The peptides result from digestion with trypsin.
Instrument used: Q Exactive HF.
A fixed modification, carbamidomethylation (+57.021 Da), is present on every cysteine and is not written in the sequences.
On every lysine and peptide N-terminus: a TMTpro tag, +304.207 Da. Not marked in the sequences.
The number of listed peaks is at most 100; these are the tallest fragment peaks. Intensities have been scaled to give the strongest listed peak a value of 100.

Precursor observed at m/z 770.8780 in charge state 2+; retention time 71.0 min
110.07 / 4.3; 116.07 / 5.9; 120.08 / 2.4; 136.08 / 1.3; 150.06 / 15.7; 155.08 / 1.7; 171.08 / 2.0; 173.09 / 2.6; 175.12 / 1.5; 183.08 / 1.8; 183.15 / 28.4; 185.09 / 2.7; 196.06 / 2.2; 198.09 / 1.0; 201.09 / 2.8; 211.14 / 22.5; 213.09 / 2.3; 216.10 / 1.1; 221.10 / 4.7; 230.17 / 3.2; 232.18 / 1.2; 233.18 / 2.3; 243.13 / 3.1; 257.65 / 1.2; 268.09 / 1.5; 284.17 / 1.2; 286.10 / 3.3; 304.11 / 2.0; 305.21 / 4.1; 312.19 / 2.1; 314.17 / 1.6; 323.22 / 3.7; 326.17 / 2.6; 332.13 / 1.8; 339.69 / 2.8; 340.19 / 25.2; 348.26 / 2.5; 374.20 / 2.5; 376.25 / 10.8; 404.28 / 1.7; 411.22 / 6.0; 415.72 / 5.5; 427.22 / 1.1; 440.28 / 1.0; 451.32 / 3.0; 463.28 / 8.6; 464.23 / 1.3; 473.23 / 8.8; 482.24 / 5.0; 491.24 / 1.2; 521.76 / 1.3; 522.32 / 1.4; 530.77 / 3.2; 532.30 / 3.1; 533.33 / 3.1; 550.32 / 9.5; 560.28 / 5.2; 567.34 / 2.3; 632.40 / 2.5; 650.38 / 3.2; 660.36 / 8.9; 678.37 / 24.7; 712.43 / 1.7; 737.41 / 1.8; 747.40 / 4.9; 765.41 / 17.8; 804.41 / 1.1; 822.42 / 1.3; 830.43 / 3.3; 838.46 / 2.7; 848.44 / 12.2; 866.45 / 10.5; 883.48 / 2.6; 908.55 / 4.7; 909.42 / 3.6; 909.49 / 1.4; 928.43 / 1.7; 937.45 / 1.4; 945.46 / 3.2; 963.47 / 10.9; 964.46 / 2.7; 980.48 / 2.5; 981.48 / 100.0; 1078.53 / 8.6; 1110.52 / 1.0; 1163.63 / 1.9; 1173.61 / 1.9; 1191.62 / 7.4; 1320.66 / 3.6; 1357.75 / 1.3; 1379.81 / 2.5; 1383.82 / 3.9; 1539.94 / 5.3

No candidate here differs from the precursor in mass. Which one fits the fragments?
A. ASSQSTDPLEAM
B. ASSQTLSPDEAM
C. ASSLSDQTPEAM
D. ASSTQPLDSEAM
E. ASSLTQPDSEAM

Choose A, ASSQSTDPLEAM. b and y ions matched in the spectrum: 13 for A, 8 for B, 7 for C, 7 for D and 7 for E.

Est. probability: 99%
What each peak is: [(150.06, "y1"), (221.10, "y2"), (560.28, "y5"), (376.25, "b1"), (463.28, "b2"), (550.32, "b3"), (678.37, "b4"), (765.41, "b5"), (866.45, "b6"), (981.48, "b7"), (1078.53, "b8"), (1191.62, "b9"), (1320.66, "b10"), (332.13, "y3-H2O"), (532.30, "b3-H2O"), (660.36, "b4-H2O"), (747.40, "b5-H2O"), (848.44, "b6-H2O"), (963.47, "b7-H2O"), (964.46, "b7-NH3"), (1173.61, "b9-H2O"), (348.26, "a1"), (522.32, "a3"), (650.38, "a4"), (737.41, "a5"), (838.46, "a6"), (1163.63, "a9"), (173.09, "int. EA-CO"), (183.08, "int. EA-H2O"), (183.15, "int. PL-CO"), (185.09, "int. DP-CO"), (198.09, "int. SQ-H2O"), (201.09, "int. EA"), (211.14, "int. PL"), (213.09, "int. DP"), (216.10, "int. SQ"), (243.13, "int. LE"), (286.10, "int. STD-H2O"), (304.11, "int. STD"), (314.17, "int. LEA"), (326.17, "int. DPL"), (340.19, "int. PLE"), (411.22, "int. PLEA"), (427.22, "int. TDPL"), (305.21, "intact tag")]